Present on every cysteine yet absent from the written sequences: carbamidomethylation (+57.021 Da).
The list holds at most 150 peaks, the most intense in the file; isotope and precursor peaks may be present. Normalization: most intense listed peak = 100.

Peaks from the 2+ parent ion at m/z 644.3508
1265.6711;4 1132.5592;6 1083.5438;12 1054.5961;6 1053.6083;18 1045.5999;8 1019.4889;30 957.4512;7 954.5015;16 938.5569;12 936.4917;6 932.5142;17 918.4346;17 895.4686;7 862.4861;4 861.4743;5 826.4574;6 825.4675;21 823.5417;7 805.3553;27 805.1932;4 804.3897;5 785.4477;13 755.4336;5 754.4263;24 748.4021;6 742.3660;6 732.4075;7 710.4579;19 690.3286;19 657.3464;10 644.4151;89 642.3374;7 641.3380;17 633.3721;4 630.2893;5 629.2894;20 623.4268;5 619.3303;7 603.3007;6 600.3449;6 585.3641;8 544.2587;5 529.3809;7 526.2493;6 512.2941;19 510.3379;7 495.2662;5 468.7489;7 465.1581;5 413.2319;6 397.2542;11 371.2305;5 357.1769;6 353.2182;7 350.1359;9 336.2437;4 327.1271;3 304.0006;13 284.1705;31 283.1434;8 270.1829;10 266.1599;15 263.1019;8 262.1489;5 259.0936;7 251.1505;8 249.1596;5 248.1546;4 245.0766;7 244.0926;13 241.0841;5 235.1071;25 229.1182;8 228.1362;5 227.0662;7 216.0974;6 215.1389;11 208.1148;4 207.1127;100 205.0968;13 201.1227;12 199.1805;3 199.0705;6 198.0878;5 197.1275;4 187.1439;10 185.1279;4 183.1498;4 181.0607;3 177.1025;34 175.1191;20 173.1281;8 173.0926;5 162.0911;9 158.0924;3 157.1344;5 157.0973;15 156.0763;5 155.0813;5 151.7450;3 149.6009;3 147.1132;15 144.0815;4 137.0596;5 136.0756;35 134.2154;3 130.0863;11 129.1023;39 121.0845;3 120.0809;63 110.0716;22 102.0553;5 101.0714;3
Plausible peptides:
1. SFDDLSLLIHK | confident, 99%
Modified residues: none | Elemental formula: C59H94N14O18 | Calculated mass: 1286.6871 Da | Precursor mass error: -0.0 ppm | Bonds covered: 9 of 10 | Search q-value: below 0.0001 | Protein match: Integral membrane bound transporter domain-containing protein (HCBAA847_1294, A0AAI8MP76) | Protein positions: 540-550 | Organism: Helicobacter cinaedi
Annotation:
mz,ion
147.1132,y1 +K
284.1705,y2 +H
397.2542,y3 +I
510.3379,y4 +L
623.4268,y5 +L
710.4579,y6 +S
823.5417,y7 +L
938.5569,y8 +D
1053.6083,y9 +D
235.1071,b2 +SF
350.1359,b3 +D
465.1581,b4 +D
129.1023,y1-H2O
130.0863,y1-NH3
266.1599,y2-H2O
207.1127,a2
110.0716,imm H
120.0809,imm F
121.0845,imm F 13C
208.1148,a2 13C

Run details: The biological material was derived from Helicobacter cinaedi CCUG 18818 = ATCC BAA-847. Conditions of this sample: strain: ATCC BAA-847. The peptides result from digestion with trypsin. Instrument: Q Exactive HF.